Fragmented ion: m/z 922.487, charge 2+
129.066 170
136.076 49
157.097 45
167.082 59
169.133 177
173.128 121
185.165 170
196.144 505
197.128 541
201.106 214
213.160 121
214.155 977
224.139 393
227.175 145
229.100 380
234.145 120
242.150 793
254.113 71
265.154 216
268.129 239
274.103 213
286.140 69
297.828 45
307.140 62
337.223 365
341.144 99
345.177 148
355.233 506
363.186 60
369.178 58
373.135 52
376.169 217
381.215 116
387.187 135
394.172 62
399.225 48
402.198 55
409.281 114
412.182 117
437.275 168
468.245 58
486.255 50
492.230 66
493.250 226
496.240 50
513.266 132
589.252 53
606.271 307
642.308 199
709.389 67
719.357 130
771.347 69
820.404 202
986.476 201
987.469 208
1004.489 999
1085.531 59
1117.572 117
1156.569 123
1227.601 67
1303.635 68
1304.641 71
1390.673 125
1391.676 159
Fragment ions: 1004.489 [y9] | 214.155 [a2] | 242.150 [b2] | 355.233 [b3] | 224.139 [b2-18] | 337.223 [b3-18] | 606.271 [y5] | 268.129 [PST-18 internal] | 274.103 [SGE internal] | 987.469 [y9-17] | 820.404 [y7] | 986.476 [y9-18] | 642.308 [PSTLNE internal] | 185.165 [LV-28 internal] | 437.275 [b4-17] | 1391.676 [y13 13C] | 345.177 [y3-18] | 227.175 [IL internal] | 387.187 [SGEI internal] | 513.266 [PSTLN internal] | 719.357 [y6] | 1390.673 [y13] | 213.160 [LV internal] | 234.145 [y2] | 1117.572 [y10] | 1304.641 [y12 13C] | 286.140 [PST internal] | 1303.635 [y12] | 709.389 [b7-18] | 492.230 [y4] | 363.186 [y3] | 373.135 [NEE internal] | 399.225 [IPST internal]
Top candidate: QILVSGEIPSTLNEESK - 99%
PTMs: none
Molecular formula: C79H134N20O30
Explained intensity: 65%
Bond coverage: 12 of 16
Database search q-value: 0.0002
Protein's organism: Saccharomyces cerevisiae
Neutral mass: 1842.959 Da
Residues the ladder does not order: Q1-I2, G6-E7, P9-S10, S16-K17

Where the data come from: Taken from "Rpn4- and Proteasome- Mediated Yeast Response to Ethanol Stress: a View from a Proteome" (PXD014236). The sample analysed here came from Saccharomyces cerevisiae. Sample conditions: medium: YPD. Cleaved with trypsin. Acquired on Q Exactive HF.